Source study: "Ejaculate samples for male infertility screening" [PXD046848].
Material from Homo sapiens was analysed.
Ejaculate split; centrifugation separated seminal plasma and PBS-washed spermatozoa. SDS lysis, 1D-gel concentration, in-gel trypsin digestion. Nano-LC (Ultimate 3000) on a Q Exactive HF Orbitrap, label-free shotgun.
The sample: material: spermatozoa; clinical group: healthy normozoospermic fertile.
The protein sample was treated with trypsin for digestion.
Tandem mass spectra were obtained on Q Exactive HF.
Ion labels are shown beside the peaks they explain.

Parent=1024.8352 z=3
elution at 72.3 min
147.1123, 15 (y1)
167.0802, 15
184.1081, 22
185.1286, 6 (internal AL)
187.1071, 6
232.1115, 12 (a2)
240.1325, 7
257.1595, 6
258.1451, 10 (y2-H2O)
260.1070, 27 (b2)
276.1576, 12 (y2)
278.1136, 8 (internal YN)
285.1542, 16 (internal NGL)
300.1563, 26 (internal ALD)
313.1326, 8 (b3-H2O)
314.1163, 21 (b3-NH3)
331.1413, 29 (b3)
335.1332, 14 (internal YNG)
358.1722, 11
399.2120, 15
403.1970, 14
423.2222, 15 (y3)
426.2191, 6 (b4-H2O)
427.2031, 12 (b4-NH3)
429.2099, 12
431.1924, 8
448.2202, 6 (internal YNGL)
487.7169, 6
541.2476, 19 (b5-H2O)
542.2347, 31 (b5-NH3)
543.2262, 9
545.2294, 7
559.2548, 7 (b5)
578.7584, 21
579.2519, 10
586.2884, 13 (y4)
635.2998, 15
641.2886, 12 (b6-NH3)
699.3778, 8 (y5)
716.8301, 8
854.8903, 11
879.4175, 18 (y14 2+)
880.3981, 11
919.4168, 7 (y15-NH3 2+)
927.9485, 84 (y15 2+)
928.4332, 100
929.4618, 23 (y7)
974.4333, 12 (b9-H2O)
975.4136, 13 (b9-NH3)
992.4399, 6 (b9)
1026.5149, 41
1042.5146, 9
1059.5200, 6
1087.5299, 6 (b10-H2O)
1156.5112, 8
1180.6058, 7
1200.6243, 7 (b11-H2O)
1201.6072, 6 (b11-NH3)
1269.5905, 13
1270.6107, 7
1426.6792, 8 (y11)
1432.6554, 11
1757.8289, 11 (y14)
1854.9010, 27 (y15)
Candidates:
#1 QMALDVYNGLLPPYASC[Carbamidomethyl]HLTELYFEK, probability 0.99
Error: +2.1 ppm; Intensity explained: 58%; Protein: Prostatic acid phosphatase (ACP3, P15309); Location: 297-322; Taxon: Homo sapiens; Neutral mass: 3071.484 Da; Order taken from the database: Q1-M2, L4-D5, V6-G9, P13-A15, S16-L19, T20-E21